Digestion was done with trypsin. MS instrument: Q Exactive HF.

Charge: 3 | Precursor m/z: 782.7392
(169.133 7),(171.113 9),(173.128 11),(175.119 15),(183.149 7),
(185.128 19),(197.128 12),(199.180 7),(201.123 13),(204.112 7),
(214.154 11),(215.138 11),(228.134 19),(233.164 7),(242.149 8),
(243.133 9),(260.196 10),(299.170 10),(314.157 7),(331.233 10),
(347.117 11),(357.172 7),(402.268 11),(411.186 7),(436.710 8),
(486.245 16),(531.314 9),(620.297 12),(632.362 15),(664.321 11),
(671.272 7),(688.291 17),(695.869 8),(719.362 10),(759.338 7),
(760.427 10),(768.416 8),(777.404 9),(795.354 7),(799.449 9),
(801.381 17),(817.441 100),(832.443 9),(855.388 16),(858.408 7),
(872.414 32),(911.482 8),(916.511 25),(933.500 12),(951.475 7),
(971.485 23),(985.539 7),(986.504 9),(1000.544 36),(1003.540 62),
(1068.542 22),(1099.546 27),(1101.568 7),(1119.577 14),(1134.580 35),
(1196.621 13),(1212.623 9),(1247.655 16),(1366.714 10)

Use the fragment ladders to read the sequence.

The precursor m/z of 782.7392 at charge 3+ translates to a neutral mass of 2345.196 Da.

y series, reading in from the C-terminus, initial value water plus a proton (19.018):
y2 260.196: +241.178 = a gap consistent with K + L/I
y3 331.233: +71.037 = A
y4 402.268: +71.035 = A
y5 531.314: +129.046 = E
y6 632.362: +101.048 = T
y7 760.427: +128.065 = Q
y8 817.441: +57.014 = G
y9 916.511: +99.070 = V
y10 1003.540: +87.029 = S
y11 1134.580: +131.040 = M
y12 1247.655: +113.075 = L/I
Spacing between the final y ion and MH+: 1098.55 = an unassigned stretch

The b series goes from the N-terminus, and its starting value is a proton (1.007):
b2 185.128: +184.121 = a gap consistent with A + L/I
b(n) 688.291: +503.163 = an unassigned stretch
b(n) 801.381: +113.090 = L/I
b(n) 872.414: +71.033 = A
b(n) 971.485: +99.071 = V
b(n) 1099.546: +128.061 = Q
b(n) 1212.623: +113.077 = L/I

What the steps support is [184.121][503.163]LAVQLMSVGQTEAA[241.178]; they leave the rest open. Each L may be isoleucine.

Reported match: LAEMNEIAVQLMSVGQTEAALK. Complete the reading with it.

Gap 184.121 -> LA (184.121)
Gap 503.163 -> EMNE (503.169)
Gap 241.178 -> LK (241.179)
Whole peptide: calculated 2345.197 Da, measured 2345.196.

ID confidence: 99%
Peak identities:
817.441 → y_8
1003.540 → y_10
1134.580 → y_11
872.414 → b_8
1099.546 → b_10
916.511 → y_9
971.485 → b_9
228.134 → int(VQ)
185.128 → b_2
688.291 → b_6
801.381 → b_7
1247.655 → y_12
855.388 → b_8-NH3
632.362 → y_6
215.138 → int(EI-CO)
214.154 → int(QL-CO)
402.268 → y_4
760.427 → y_7
260.196 → y_2
299.170 → int(AVQ)
331.233 → y_3
1212.623 → b_11
531.314 → y_5
243.133 → int(EI)
986.504 → y_10-NH3
171.113 → int(AV)
242.149 → int(QL)
671.272 → b_6-NH3
985.539 → y_10-H2O
Further peaks fit a co-eluting peptide: WC[+57.0215]PSLNLDKLWTLVSEQTR, charge 3, m/z 782.74; its peaks: y_1 175.119, b_2 347.117, y_5 620.297, y_6 719.362, y_8 933.500, y_9 1119.577